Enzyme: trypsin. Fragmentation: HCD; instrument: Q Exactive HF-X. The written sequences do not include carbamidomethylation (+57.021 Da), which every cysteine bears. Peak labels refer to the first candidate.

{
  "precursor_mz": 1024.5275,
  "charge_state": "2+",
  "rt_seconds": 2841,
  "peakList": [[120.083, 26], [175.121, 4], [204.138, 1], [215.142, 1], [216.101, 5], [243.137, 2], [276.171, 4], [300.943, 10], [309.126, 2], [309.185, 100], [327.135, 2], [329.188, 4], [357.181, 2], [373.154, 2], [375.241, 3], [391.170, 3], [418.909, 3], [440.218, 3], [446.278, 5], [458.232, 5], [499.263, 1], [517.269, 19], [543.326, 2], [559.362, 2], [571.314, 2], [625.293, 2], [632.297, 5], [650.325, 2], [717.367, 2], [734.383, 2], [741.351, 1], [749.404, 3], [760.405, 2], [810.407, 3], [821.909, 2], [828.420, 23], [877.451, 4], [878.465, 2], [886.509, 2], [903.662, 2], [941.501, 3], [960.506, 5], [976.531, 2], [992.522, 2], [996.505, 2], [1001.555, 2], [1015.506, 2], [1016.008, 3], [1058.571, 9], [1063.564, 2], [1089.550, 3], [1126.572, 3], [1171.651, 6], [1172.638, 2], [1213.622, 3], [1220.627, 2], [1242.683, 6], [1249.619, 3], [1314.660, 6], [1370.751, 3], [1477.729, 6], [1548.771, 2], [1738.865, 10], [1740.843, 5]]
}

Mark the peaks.
204.138 [y2+ +GK]; 517.269 [y5+ +PTN[Deamidated]]; 632.297 [y6+ +D]; 828.420 [y8+ +PV]; 941.501 [y9+ +I]; 1126.572 [y11+ +GQ]; 1213.622 [y12+ +S]; 1314.660 [y13+ +T]; 1477.729 [y14+ +Y]; 243.137 [b2+ +IE]; 357.181 [b3+ +N]; 458.232 [b4+ +T]; 571.314 [b5+ +L]; 734.383 [b6+ +Y]; 1220.627 [b11+]; 499.263 [y5-H2O+]; 810.407 [y8-H2O+]; 440.218 [b4-H2O+]; 717.367 [b6-NH3+]; 1089.550 [b10-H2O+]; 215.142 [a2+]; 329.188 [a3+]; 1015.506 [prec-H2O++]; 1016.008 [prec-NH3++]; 625.293 [int(PVDPTN[Deamidated])]

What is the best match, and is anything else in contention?
IENTLYTSGQIPVDPTN[Deamidated]GK
Reliability: highly likely, 90%